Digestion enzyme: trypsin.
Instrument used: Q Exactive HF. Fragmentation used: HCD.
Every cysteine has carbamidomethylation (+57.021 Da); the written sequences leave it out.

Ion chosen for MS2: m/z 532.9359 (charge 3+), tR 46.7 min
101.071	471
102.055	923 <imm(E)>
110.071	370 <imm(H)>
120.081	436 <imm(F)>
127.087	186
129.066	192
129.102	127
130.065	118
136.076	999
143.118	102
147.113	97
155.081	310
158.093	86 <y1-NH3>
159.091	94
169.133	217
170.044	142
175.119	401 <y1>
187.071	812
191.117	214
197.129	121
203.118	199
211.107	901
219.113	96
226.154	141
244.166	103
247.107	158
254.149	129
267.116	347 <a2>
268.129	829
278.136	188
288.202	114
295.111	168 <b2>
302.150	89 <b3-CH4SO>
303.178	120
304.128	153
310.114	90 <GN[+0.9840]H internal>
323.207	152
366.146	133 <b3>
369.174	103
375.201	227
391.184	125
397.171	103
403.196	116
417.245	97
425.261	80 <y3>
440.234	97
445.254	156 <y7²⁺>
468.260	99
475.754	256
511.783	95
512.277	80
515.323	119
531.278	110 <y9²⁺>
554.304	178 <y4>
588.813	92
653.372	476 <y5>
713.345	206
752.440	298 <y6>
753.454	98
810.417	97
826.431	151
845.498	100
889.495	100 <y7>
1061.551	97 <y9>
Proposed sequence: M[+15.9949]FAAVGN[+0.9840]HVVELHR
Estimated confidence: confident
Also possible: nothing close
Formula: C70H109N21O20S | Calculated mass: 1595.7878 Da | Cleavages seen: 9 of 13 | Observed mass: 1595.786 Da | Order taken from the database: M1-F2, A4-V5, G6-N7, L12-H13